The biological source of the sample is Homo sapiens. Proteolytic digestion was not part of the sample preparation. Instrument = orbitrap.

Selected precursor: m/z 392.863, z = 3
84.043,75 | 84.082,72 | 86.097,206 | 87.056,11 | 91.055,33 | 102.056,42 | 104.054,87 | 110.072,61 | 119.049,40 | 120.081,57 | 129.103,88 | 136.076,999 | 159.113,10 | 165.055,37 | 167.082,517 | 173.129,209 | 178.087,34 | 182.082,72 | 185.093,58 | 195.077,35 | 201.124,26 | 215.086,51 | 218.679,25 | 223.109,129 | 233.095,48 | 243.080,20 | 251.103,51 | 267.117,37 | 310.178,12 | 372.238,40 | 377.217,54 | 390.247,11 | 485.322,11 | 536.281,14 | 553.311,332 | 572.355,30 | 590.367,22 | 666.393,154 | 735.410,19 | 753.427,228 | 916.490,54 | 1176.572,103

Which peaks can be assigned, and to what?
{"182.082": "y1", "310.178": "y2", "553.311": "y4", "666.393": "y5", "753.427": "y6", "377.217": "y6++", "916.490": "y7", "536.281": "y4-NH3", "735.410": "y6-H2O", "243.080": "b2-H2O", "102.056": "a1", "233.095": "a2", "1176.572": "prec", "173.129": "int. SI-CO", "201.124": "int. SI", "223.109": "int. YS-CO", "251.103": "int. YS", "372.238": "int. SRK", "485.322": "int. ISRK", "84.082": "imm(K-NH3)", "86.097": "imm(L/I)", "104.054": "imm(M)", "136.076": "imm(Y)"}

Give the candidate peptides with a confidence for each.
EMYSISRKY (confidence 0.99)